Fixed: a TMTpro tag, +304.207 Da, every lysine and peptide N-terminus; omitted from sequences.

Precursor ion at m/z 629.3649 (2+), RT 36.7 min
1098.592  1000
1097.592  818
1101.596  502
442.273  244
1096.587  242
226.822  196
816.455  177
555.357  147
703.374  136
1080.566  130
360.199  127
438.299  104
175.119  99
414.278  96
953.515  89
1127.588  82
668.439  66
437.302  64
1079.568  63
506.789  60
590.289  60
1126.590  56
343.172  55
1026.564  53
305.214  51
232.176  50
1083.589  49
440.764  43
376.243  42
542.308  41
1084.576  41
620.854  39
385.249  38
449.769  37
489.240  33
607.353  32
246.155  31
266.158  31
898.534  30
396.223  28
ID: HILTENAR 0.99
Modified residues: only the fixed ones
Molecular formula: C48[13C]7H93N15[15N]2O16
Intensity explained: 31%
Cleavages seen: 7 of 7
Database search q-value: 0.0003
Residues the ladder does not order: none
Interpreted peaks:
175.119	y1+
246.155	y2+
305.214	intact tag
343.172	y3-NH3+
360.199	y3+
376.243	b4-H2O++
385.249	b4++
414.278	a1+
440.764	b5-H2O++
442.273	b1+
449.769	b5++
489.240	y4+
506.789	b6++
542.308	b7++
555.357	b2+
590.289	y5+
620.854	prec-NH3++
668.439	b3+
703.374	y6+
816.455	y7+
898.534	b5+

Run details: Protease for the digest: trypsin. Run on Orbitrap Fusion Lumos.